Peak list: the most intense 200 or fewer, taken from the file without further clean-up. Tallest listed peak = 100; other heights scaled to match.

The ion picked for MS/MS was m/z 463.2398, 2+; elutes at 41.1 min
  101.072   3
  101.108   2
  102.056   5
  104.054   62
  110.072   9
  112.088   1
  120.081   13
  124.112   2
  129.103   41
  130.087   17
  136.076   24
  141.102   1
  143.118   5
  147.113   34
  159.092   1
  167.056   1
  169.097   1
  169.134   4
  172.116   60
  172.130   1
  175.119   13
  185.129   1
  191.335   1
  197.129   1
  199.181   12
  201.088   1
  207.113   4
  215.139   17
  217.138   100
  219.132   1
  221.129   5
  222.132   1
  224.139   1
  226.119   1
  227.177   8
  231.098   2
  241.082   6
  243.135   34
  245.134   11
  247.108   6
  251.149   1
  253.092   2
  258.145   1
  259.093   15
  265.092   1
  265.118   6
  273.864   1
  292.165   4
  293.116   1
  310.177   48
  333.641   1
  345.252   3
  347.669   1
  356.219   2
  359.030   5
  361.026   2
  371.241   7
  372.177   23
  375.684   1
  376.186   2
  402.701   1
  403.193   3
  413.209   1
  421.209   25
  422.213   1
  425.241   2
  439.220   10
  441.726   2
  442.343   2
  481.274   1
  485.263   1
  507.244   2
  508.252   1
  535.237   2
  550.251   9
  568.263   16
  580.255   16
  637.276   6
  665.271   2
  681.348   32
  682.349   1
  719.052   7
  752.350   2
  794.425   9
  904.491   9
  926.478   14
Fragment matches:
y1 +K: 147.11
y2 +Y: 310.18
y3 +E: 439.22
y4 +E: 568.26
y5 +L: 681.35
y6 +L: 794.43
b2 +ML: 245.13
y1-H2O: 129.10
y1-NH3: 130.09
y2-H2O: 292.17
y3-H2O: 421.21
y4-H2O: 550.25
a2: 217.14
internal LL-CO: 199.18
internal LE-CO: 215.14
internal LL: 227.18
internal EE-CO: 231.10
internal EE-H2O: 241.08
internal LE: 243.14
internal EE: 259.09
internal EY-CO: 265.12
internal EY: 293.12
internal LLE: 356.22
internal LEE: 372.18
internal LLEE: 485.26
internal LEEY: 535.24
imm K: 101.11
imm E: 102.06
imm M: 104.05
imm Y: 136.08
y3-H2O 13C: 422.21
y5 13C: 682.35
Proposed sequence: MLLEEYK
Assignment confidence: 0.99
Not ruled out: -
Precursor mass error: +2.6 ppm
Matched intensity: 71%
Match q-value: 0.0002
Observed mass: 924.465 Da
Order not fixed by the main ion series: none

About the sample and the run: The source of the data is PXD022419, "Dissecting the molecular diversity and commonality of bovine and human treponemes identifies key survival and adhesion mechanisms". Conditions of this sample: material: cell pellet. Enzyme used for proteolysis: trypsin. Spectrometer: Q Exactive.